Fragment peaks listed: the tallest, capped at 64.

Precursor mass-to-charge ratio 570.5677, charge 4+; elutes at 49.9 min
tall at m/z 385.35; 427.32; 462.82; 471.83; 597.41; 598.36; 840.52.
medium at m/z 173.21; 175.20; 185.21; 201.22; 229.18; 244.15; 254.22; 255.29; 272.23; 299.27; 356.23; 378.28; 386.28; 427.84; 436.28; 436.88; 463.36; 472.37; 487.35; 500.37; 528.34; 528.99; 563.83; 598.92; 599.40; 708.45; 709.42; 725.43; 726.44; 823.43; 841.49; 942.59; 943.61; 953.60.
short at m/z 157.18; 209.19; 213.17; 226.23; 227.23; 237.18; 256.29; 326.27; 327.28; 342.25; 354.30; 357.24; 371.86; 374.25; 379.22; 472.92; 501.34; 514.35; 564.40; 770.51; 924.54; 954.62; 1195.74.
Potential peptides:
1) HVHLPSVTAIASLLDQPDLPR	confident
PTMs: none
Elemental formula: C102H167N29O30
Calculated monoisotopic mass: 2278.2434 Da
Matched intensity: 69%
Bonds covered: 16 of 20
Protein: Apolipophorins (LOC408961, A0A7M7SQ18)
Protein positions: 396-416
Taxon: Apis mellifera
Measured neutral mass: 2278.242 Da
Fragment assignments:
- y1, 175.20
- y2, 272.23
- y3, 385.35
- y4, 500.37
- y5, 597.41
- y5++, 299.27
- y6, 725.43
- y7, 840.52
- y8, 953.60
- b2, 237.18
- b3, 374.25
- b4, 487.35
- b4++, 244.15
- b7, 770.51
- b8++, 436.28
- b9, 942.59
- b9++, 471.83
- b10++, 528.34
- b11++, 563.83
- y1-H2O, 157.18
- y2-H2O, 254.22
- y2-NH3, 255.29
- y6-NH3, 708.45
- y7-NH3, 823.43
- b3-H2O, 356.23
- b9-H2O, 924.54
- b12-H2O, 1195.74
- a2, 209.19
- y3 isotope, 386.28
- y4 isotope, 501.34
- y5 isotope, 598.36
- y6-NH3 isotope, 709.42
- y6 isotope, 726.44
- y7 isotope, 841.49
- b9 isotope, 943.61
- y8 isotope, 954.62

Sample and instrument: Sample: Apis mellifera. Conditions of this sample: material: hemocytes; extract: cell-surface tryptic shaving peptides. The digesting enzyme was trypsin. For these measurements the instrument was Orbitrap Exploris 240 and fragmentation was done by HCD. Fragment tolerance: 0.5 m/z.